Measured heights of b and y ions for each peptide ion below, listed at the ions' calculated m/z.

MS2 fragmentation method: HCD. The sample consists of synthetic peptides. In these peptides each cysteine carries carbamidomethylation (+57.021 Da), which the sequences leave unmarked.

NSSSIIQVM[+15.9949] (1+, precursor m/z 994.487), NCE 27
166.053; 0.42 (y1+)
202.082; 0.11 (b2+)
265.122; 0.94 (y2+)
289.114; 0.13 (b3+)
376.146; 0.73 (b4+)
393.180; 0.81 (y3+)
489.230; 0.61 (b5+)
506.264; 1.00 (y4+)
602.314; 0.51 (b6+)
619.348; 0.31 (y5+)
730.373; 0.57 (b7+)
829.441; 0.59 (b8+)

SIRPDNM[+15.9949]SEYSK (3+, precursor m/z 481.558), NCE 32
147.113; 0.36 (y1+)
179.116; 0.03 (b3++)
199.108; 0.04 (y3++)
201.123; 0.15 (b2+)
234.145; 0.75 (y2+)
342.177; 0.14 (b6++)
357.224; 0.38 (b3+)
380.663; 0.02 (y6++)
397.208; 0.84 (y3+)
415.695; 0.17 (b7++)
459.211; 0.02 (b8++)
526.251; 0.33 (y4+)
543.724; 0.05 (y9++)
569.304; 0.65 (b5+)
605.264; 0.02 (b10++)
613.283; 0.97 (y5+)
621.775; 0.44 (y10++)
678.317; 0.10 (y11++)
683.347; 1.00 (b6+)
760.318; 0.07 (y6+)
830.383; 0.05 (b7+)
874.361; 0.03 (y7+)
917.415; 0.02 (b8+)
989.388; 0.02 (y8+)
1046.457; 0.02 (b9+)

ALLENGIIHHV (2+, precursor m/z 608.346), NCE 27
118.086; 0.10 (y1+)
185.128; 0.85 (b2+)
255.145; 0.25 (y2+)
298.213; 0.35 (b3+)
392.204; 0.45 (y3+)
427.255; 0.17 (b4+)
459.743; 0.16 (y8++)
505.288; 0.41 (y4+)
516.285; 0.77 (y9++)
541.298; 0.06 (b5+)
549.806; 0.08 (b10++)
572.827; 0.21 (y10++)
618.372; 0.10 (y5+)
675.394; 0.41 (y6+)
789.437; 0.91 (y7+)
918.479; 1.00 (y8+)
1031.563; 0.83 (y9+)

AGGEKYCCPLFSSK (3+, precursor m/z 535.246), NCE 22
129.066; 0.22 (b2+)
147.113; 0.03 (y1+)
186.087; 0.03 (b3+)
234.145; 0.02 (y2+)
315.130; 0.03 (b4+)
321.177; 0.07 (y3+)
339.695; 0.31 (y6++)
383.663; 0.08 (b7++)
419.710; 0.07 (y7++)
443.225; 0.02 (b5+)
463.678; 0.17 (b8++)
468.245; 0.19 (y4+)
499.725; 0.03 (y8++)
512.205; 0.05 (b9++)
568.747; 0.04 (b10++)
581.329; 0.08 (y5+)
606.288; 0.03 (b6+)
645.305; 0.11 (y10++)
678.382; 0.80 (y6+)
709.826; 0.06 (y11++)
738.336; 0.82 (y12++)
766.319; 0.15 (b7+)
766.847; 1.00 (y13++)
838.413; 0.07 (y7+)
926.349; 0.13 (b8+)
998.443; 0.01 (y8+)
1161.507; 0.01 (y9+)

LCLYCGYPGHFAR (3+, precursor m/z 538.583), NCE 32
175.119; 0.06 (y1+)
246.156; 0.04 (y2+)
265.645; 0.05 (y4++)
274.122; 0.44 (b2+)
294.156; 0.01 (y5++)
342.682; 0.23 (y6++)
387.206; 0.07 (b3+)
393.224; 0.09 (y3+)
424.214; 0.03 (y7++)
452.725; 0.04 (y8++)
530.283; 0.06 (y4+)
532.740; 0.20 (y9++)
587.305; 0.11 (y5+)
614.272; 0.16 (y10++)
670.814; 0.07 (y11++)
684.358; 1.00 (y6+)
750.829; 0.05 (y12++)
767.321; 0.01 (b6+)
847.421; 0.07 (y7+)
904.442; 0.27 (y8+)
1064.473; 0.20 (y9+)
1227.536; 0.06 (y10+)

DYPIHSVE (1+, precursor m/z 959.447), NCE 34
148.060; 0.04 (y1+)
279.098; 0.32 (b2+)
376.150; 0.61 (b3+)
471.220; 1.00 (y4+)
489.234; 0.09 (b4+)
626.293; 0.26 (b5+)
681.357; 0.29 (y6+)
713.325; 0.25 (b6+)
812.394; 0.06 (b7+)

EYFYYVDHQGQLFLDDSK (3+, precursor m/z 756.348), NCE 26
147.113; 0.04 (y1+)
234.145; 0.16 (y2+)
293.113; 0.23 (b2+)
349.172; 0.07 (y3+)
362.679; 0.01 (y6++)
440.182; 0.07 (b3+)
464.199; 0.09 (y4+)
577.283; 0.14 (y5+)
603.245; 0.01 (b4+)
644.320; 0.11 (y11++)
701.833; 0.26 (y12++)
724.351; 0.21 (y6+)
751.368; 0.48 (y13++)
832.899; 1.00 (y14++)
837.435; 0.15 (y7+)
914.431; 0.65 (y15++)
965.494; 0.02 (y8+)
987.965; 0.68 (y16++)
1022.515; 0.10 (y9+)
1069.497; 0.04 (y17++)
1150.574; 0.01 (y10+)
1287.633; 0.02 (y11+)

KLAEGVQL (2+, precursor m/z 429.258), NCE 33
132.102; 0.93 (y1+)
242.186; 0.04 (b2+)
260.160; 0.15 (y2+)
313.223; 0.11 (b3+)
442.266; 0.19 (b4+)
499.287; 0.75 (b5+)
598.356; 1.00 (b6+)
726.414; 0.21 (b7+)

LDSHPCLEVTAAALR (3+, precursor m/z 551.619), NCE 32
175.119; 0.15 (y1+)
229.118; 0.10 (b2+)
251.161; 0.02 (y5++)
288.203; 0.06 (y2+)
301.685; 0.04 (y6++)
351.219; 0.01 (y7++)
355.650; 0.05 (b6++)
359.240; 0.24 (y3+)
412.192; 0.04 (b7++)
430.277; 0.75 (y4+)
453.209; 0.13 (b4+)
476.713; 0.11 (b8++)
501.314; 0.78 (y5+)
526.247; 0.04 (b9++)
550.262; 0.02 (b5+)
576.771; 0.06 (b10++)
600.824; 0.03 (y11++)
602.362; 1.00 (y6+)
701.430; 0.34 (y7+)
710.293; 0.15 (b6+)
712.869; 0.02 (y13++)
770.383; 0.14 (y14++)
823.377; 0.22 (b7+)
830.473; 0.08 (y8+)
952.419; 0.62 (b8+)
1051.488; 0.14 (b9+)
1103.588; 0.01 (y10+)
1152.535; 0.07 (b10+)
1200.641; 0.06 (y11+)

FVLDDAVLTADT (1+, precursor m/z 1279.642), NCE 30
120.066; 0.01 (y1+)
235.092; 0.06 (y2+)
247.144; 0.40 (b2+)
306.130; 0.01 (y3+)
360.228; 0.23 (b3+)
407.177; 0.05 (y4+)
475.255; 0.31 (b4+)
590.282; 0.24 (b5+)
619.330; 0.04 (y6+)
661.319; 1.00 (b6+)
760.388; 0.41 (b7+)
873.472; 0.07 (b8+)
974.519; 0.03 (b9+)
1045.556; 0.01 (b10+)

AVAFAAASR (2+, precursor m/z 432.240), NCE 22
171.113; 0.64 (b2+)
242.150; 0.32 (b3+)
262.151; 0.03 (y2+)
311.669; 0.06 (y6++)
333.188; 0.10 (y3+)
347.188; 0.11 (y7++)
389.218; 0.06 (b4+)
396.722; 0.03 (y8++)
404.225; 0.28 (y4+)
460.255; 0.04 (b5+)
475.262; 0.56 (y5+)
531.293; 0.02 (b6+)
622.331; 0.42 (y6+)
693.368; 1.00 (y7+)

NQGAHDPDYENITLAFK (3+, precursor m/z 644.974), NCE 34
147.113; 0.37 (y1+)
183.113; 0.03 (y3++)
243.109; 0.33 (b2+)
294.181; 0.65 (y2+)
300.130; 0.03 (b3+)
365.218; 0.65 (y3+)
371.167; 0.02 (b4+)
418.170; 0.09 (b8++)
478.302; 0.39 (y4+)
508.226; 0.10 (b5+)
564.223; 0.08 (b10++)
579.350; 1.00 (y5+)
623.253; 0.48 (b6+)
692.434; 0.32 (y6+)
728.310; 0.05 (b13++)
806.477; 0.54 (y7+)
835.333; 0.51 (b8+)
845.907; 0.04 (y15++)
935.520; 0.19 (y8+)
998.396; 0.22 (b9+)
1098.583; 0.05 (y9+)
1127.439; 0.13 (b10+)
1241.482; 0.05 (b11+)
1310.663; 0.15 (y11+)

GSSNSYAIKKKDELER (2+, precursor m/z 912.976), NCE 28
175.119; 0.44 (y1+)
304.162; 0.06 (y2+)
346.136; 0.03 (b4+)
417.246; 0.24 (y3+)
433.168; 0.13 (b5+)
546.288; 0.85 (y4+)
596.231; 0.05 (b6+)
615.364; 0.16 (y10++)
661.315; 0.36 (y5+)
667.268; 0.16 (b7+)
696.896; 0.25 (y11++)
740.412; 0.32 (y12++)
780.352; 0.18 (b8+)
789.410; 0.67 (y6+)
797.433; 0.21 (y13++)
840.949; 0.30 (y14++)
884.465; 0.13 (y15++)
908.447; 0.05 (b9+)
917.505; 0.93 (y7+)
1036.542; 0.27 (b10+)
1045.600; 1.00 (y8+)
1158.684; 0.59 (y9+)
1164.637; 0.16 (b11+)
1229.721; 0.52 (y10+)
1279.664; 0.40 (b12+)
1392.785; 0.15 (y11+)
1408.707; 0.07 (b13+)
1479.817; 0.04 (y12+)
1650.833; 0.10 (b15+)

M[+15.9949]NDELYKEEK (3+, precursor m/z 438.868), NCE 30
147.113; 0.84 (y1+)
262.086; 0.13 (b2+)
267.150; 0.30 (y4++)
276.155; 0.72 (y2+)
348.682; 0.87 (y5++)
377.113; 0.16 (b3+)
405.224; 0.62 (y6++)
469.745; 0.26 (y7++)
506.155; 0.19 (b4+)
527.259; 0.76 (y8++)
533.293; 0.98 (y4+)
584.280; 0.39 (y9++)
696.356; 1.00 (y5+)
809.440; 0.32 (y6+)
938.483; 0.18 (y7+)